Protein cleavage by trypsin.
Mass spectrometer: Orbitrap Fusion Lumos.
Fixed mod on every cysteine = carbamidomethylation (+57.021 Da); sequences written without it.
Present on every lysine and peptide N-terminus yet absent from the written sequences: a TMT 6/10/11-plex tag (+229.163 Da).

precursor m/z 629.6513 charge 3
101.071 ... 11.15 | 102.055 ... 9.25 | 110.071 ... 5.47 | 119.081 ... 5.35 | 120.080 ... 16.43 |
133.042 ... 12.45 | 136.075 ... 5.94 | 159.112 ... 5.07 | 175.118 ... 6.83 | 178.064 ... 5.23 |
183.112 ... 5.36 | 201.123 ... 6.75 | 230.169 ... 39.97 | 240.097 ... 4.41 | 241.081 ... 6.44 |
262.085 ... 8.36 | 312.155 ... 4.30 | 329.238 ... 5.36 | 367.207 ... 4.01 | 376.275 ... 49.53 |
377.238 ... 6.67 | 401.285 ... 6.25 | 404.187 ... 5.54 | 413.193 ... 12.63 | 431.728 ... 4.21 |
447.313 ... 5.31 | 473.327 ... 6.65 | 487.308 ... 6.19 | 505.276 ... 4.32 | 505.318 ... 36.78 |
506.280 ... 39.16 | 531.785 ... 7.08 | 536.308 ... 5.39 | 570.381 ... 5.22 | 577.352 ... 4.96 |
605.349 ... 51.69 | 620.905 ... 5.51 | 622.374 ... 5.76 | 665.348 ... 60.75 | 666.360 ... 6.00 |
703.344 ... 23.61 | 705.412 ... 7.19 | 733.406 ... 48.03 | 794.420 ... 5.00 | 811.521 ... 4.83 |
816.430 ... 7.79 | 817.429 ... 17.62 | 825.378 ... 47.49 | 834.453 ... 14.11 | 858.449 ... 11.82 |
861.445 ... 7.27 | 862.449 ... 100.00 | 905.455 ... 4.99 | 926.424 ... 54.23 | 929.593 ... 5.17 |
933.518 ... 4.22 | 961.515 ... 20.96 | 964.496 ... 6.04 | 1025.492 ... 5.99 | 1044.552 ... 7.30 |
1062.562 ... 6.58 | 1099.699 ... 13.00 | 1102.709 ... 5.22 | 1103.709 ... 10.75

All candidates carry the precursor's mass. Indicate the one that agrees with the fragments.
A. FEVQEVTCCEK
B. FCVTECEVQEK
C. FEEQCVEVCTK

Answer: A
The number of matched b and y ions is 14 for A, 3 for B and 3 for C.

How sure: 99%
Peak assignments: 101.071 (immonium Q) | 102.055 (immonium E) | 120.080 (immonium F) | 133.042 (immonium C(cam)) | 183.112 (VT-H2O internal) | 201.123 (VT internal) | 230.169 (intact tag) | 262.085 (TC internal) | 376.275 (y_1) | 377.238 (b_1) | 404.187 (y_4-H2O++) | 413.193 (y_4++) | 487.308 (y_2-H2O) | 505.318 (y_2) | 506.280 (b_2) | 577.352 (a_3) | 605.349 (b_3) | 665.348 (y_3) | 705.412 (a_4) | 733.406 (b_4) | 825.378 (y_4) | 834.453 (a_5) | 862.449 (b_5) | 926.424 (y_5) | 933.518 (a_6) | 961.515 (b_6) | 1025.492 (y_6) | 1044.552 (b_7-H2O) | 1062.562 (b_7)